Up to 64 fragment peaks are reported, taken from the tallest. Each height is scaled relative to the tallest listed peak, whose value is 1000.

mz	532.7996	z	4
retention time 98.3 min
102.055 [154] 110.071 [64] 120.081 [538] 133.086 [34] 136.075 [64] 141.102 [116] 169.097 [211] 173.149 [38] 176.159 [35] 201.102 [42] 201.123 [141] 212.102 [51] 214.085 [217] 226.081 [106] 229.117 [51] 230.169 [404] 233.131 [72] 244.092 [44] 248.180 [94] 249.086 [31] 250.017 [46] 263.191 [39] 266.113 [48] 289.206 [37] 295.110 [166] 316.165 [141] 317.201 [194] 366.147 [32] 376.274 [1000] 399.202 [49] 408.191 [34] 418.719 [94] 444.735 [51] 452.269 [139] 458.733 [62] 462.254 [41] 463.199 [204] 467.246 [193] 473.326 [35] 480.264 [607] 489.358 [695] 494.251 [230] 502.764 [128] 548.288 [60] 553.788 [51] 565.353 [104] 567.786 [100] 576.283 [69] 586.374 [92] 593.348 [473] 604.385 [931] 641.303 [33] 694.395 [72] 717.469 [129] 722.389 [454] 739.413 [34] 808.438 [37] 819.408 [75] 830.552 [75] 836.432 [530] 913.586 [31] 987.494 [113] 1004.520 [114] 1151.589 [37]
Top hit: (tmt)-SYLENPAFM(ox)LLDLK(tmt)
Estimated confidence: confident, 99%
Share of listed intensity explained: 82%
Backbone bonds with an ion: 12 of 13
Measured neutral mass: 2127.169 Da
Labelled peaks:
376.274	y1
489.358	y2
604.385	y3
717.469	y4
830.552	y5
317.201	b1
480.264	b2
593.348	b3
722.389	b4
836.432	b5
1004.520	b7
1151.589	b8
586.374	y3-H2O
913.586	y6-CH4SO
462.254	b2-H2O
819.408	b5-NH3
987.494	b7-NH3
289.206	a1
452.269	a2
565.353	a3
694.395	a4
808.438	a5
141.102	int PA-CO
169.097	int PA
201.123	int LD-CO
212.102	int NP
226.081	int EN-H2O
229.117	int LD
244.092	int EN
295.110	int FM(ox)
316.165	int PAF
366.147	int AFM(ox)
408.191	int FM(ox)L
463.199	int PAFM(ox)
576.283	int PAFM(ox)L
102.055	immonium E
120.081	immonium F
136.075	immonium Y
230.169	whole tag

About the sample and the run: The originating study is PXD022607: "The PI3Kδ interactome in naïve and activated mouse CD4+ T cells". In terms of species, the sample is from Mus musculus. Affinity purification of biotin-tagged PI3K p110δ from primary mouse CD4+ T cells, compared with control purifications from BirA-only mice, identifies the p110δ interactome. Purifications from unstimulated and TCR-stimulated cells were compared, and the interactome of naïve CD4+ T cells was compared with that of IL-2-expanded T cell blasts. Three independent experiments were TMT10plex-labelled and pooled. Conditions of this sample: material: CD4+ T cell blasts; extract: streptavidin affinity purification; mixed: p110δ-AviTag vs control pull-down, unstimulated vs TCR-stimulated. For digestion, trypsin was used. Which instrument and fragmentation? Q Exactive Plus and HCD.